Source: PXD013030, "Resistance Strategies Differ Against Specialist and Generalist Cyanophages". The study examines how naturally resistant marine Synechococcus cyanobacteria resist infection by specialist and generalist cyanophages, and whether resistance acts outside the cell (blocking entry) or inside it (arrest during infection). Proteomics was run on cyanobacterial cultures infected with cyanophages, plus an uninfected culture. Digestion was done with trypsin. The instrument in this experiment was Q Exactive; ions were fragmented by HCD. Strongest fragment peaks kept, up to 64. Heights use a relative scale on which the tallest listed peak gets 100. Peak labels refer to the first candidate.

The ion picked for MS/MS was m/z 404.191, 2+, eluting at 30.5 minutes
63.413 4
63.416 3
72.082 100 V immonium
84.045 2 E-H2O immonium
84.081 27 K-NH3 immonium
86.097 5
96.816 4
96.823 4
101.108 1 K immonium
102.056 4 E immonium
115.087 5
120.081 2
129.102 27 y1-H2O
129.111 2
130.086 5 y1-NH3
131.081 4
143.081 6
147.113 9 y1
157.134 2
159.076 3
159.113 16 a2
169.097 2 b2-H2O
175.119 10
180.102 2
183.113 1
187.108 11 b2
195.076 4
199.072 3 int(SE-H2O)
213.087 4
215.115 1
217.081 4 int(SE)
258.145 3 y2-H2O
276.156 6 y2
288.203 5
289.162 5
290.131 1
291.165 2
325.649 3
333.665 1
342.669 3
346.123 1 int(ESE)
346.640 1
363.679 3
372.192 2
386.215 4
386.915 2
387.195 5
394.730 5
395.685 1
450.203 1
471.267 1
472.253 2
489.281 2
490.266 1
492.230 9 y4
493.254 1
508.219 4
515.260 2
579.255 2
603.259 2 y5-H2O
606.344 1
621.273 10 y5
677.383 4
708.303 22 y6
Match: VSESEEK (secure, 99%)
Mods: none | Monoisotopic mass: 806.3658 Da | Share of listed intensity explained: 67% | Backbone bonds with an ion: 5 of 6 | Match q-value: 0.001 | Precursor neutral mass: 806.367 Da | Order not shown by the fragments: S4-E5